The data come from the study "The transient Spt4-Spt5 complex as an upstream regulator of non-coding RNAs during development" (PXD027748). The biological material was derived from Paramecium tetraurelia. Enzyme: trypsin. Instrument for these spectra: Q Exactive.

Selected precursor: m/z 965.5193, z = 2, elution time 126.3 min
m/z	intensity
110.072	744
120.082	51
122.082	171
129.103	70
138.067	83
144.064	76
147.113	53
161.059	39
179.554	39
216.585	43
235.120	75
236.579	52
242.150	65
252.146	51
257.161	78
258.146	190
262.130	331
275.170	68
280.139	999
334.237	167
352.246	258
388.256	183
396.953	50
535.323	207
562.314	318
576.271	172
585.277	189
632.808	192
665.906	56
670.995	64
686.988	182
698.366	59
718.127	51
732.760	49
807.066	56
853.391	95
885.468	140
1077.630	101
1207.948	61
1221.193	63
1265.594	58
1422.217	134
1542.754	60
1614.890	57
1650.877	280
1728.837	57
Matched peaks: 147.11 [y1], 275.17 [y2], 388.26 [y3], 535.32 [y4], 1077.63 [y9], 1650.88 [y14], 280.14 [b3], 853.39 [b8], 585.28 [b11²⁺], 698.37 [b13²⁺], 1542.75 [b14], 129.10 [y1-H2O], 257.16 [y2-H2O], 258.15 [y2-NH3], 885.47 [y15-H2O²⁺], 262.13 [b3-H2O], 576.27 [b11-H2O²⁺], 1265.59 [b12-NH3], 632.81 [b12-H2O²⁺], 252.15 [a3], 235.12 [int HP], 242.15 [int LQ], 110.07 [imm(H)], 120.08 [imm(F)]
Suggested sequence: AAHPMTMLSQTLLFLQK
Match probability: 0.90
PTMs: none
Precursor error: +1.3 ppm
Explained intensity: 68%
Bonds covered: 7 of 16
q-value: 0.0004